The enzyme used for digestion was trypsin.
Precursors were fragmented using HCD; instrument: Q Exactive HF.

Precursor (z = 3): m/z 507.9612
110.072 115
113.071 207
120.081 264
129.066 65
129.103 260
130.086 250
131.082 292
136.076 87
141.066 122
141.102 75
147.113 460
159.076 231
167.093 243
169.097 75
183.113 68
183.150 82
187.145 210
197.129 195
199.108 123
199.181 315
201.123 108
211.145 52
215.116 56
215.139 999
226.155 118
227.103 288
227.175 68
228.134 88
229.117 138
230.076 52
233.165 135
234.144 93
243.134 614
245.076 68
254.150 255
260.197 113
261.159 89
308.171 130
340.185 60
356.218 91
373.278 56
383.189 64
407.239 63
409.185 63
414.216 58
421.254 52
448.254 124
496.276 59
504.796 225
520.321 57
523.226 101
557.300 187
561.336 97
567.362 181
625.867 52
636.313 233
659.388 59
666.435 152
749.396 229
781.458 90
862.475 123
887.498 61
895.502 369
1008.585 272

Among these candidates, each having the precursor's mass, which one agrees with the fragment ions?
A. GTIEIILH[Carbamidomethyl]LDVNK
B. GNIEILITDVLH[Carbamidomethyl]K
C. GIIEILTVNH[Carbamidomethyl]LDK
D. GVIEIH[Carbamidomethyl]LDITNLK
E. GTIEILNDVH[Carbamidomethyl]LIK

Answer: E

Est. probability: 0.90
Matched peaks:
110.072,immonium H
129.103,y1-H2O
130.086,y1-NH3
131.082,a2
141.066,b2-H2O
147.113,y1
159.076,b2
187.145,y3++
254.150,b3-H2O
260.197,y2
356.218,int(IEI)
373.278,y3
383.189,b4-H2O
407.239,int(VH[Carbamidomethyl]L)
409.185,int(DVH[Carbamidomethyl])
421.254,int(H[Carbamidomethyl]LI)
448.254,y7++
496.276,b5-H2O
504.796,y8++
520.321,int(VH[Carbamidomethyl]LI)
523.226,int(NDVH[Carbamidomethyl])
561.336,y9++
567.362,y4
666.435,y5
781.458,y6
895.502,y7
1008.585,y8